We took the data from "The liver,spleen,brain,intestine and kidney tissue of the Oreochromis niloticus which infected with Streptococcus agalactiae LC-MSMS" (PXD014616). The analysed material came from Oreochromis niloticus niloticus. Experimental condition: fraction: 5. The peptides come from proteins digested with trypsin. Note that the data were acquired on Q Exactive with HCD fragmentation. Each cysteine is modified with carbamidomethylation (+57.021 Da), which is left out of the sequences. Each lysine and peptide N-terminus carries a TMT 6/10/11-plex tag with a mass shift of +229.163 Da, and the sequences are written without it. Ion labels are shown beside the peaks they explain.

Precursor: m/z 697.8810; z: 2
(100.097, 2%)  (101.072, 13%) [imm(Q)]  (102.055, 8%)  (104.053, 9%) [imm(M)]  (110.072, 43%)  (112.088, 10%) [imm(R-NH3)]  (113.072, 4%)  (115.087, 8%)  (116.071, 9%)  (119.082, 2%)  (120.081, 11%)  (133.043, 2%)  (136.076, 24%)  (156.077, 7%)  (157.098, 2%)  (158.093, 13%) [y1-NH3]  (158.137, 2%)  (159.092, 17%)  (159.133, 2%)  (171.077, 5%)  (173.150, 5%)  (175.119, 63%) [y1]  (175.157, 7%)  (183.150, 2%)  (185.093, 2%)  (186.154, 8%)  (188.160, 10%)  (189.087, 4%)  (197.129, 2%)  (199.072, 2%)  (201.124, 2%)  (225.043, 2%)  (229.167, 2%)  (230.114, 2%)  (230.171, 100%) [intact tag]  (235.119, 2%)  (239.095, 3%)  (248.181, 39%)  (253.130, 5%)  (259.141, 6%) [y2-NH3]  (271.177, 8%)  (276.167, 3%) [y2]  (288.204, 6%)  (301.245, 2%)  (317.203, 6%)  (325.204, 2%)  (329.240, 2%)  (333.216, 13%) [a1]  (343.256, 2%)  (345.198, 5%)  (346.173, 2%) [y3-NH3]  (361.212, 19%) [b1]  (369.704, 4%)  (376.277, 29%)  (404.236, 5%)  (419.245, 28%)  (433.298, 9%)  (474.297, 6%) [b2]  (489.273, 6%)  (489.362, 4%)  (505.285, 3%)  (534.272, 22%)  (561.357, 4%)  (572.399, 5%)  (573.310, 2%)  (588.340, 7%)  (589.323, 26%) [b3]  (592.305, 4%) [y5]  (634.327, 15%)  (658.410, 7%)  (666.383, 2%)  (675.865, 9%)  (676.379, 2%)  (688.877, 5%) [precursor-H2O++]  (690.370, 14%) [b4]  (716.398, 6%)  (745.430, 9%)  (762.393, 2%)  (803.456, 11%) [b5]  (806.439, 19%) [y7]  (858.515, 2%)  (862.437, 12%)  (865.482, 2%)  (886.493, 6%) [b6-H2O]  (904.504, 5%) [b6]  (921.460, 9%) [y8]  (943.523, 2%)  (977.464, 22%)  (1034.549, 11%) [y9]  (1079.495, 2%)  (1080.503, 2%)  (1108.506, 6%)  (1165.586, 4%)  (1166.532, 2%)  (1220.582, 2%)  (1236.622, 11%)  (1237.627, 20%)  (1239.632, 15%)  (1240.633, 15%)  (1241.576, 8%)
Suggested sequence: MLDTLTQSTR
Assignment confidence: near certain
Molecular formula: C55[13C]4H104N15[15N]O20S
Calculated monoisotopic mass: 1393.7438 Da
Matched intensity: 38%
Backbone bonds with an ion: 8 of 9
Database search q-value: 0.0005
From protein: catechol O-methyltransferase (COMT, A0A669BLN8)
Species: Oreochromis niloticus
Measured neutral mass: 1393.747 Da